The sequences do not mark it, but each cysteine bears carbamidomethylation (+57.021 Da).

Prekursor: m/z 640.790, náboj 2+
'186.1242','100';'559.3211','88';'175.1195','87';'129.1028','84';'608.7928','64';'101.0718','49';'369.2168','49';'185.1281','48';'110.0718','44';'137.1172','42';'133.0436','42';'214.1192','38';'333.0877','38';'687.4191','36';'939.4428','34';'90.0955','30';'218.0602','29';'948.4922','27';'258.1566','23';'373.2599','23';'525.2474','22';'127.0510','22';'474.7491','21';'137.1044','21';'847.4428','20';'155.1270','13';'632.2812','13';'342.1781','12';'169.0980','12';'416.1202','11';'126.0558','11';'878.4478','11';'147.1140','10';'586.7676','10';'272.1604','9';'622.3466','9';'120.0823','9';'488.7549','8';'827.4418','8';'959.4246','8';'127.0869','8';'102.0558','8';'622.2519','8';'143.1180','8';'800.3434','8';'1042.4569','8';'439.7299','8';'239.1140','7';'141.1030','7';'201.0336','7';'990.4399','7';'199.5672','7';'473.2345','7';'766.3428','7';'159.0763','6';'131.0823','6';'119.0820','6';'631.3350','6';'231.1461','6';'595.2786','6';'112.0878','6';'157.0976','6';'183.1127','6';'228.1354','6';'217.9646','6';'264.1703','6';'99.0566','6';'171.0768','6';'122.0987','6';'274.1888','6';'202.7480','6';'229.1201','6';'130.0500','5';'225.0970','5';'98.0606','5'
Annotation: immonium E (102.0558) | immonium R-NH3 (112.0878) | a1 (133.0436) | y1 (175.1195) | b2 (218.0602) | y2 (274.1888) | b3 (333.0877) | y3 (373.2599) | b4-H2O (416.1202) | y8^2 (474.7491) | y5 (559.3211) | precursor-NH3^2 (632.2812) | y6 (687.4191) | y7 (847.4428) | y8 (948.4922)
Call: CGDTCKGEVVR, almost certain, 99%
Mods: only the fixed ones
Calculated mass: 1279.5649 Da
Matched intensity: 31%
Bonds covered: 8 of 10
From protein: Actin-binding LIM protein 3 (ABLIM3, O94929)
Neutral mass: 1279.565 Da
Stretches of unproven order: C1-G2, G7-E8

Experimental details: organism=Homo sapiens. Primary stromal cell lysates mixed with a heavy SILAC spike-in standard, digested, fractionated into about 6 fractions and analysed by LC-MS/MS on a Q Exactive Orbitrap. Recorded for this sample: material: eutopic endometrial stromal cells; clinical group: control (no endometriosis); method: SILAC spike-in standard, Q Exactive LC-MS/MS. Digestion of the proteins employed trypsin. Dissociation method: HCD.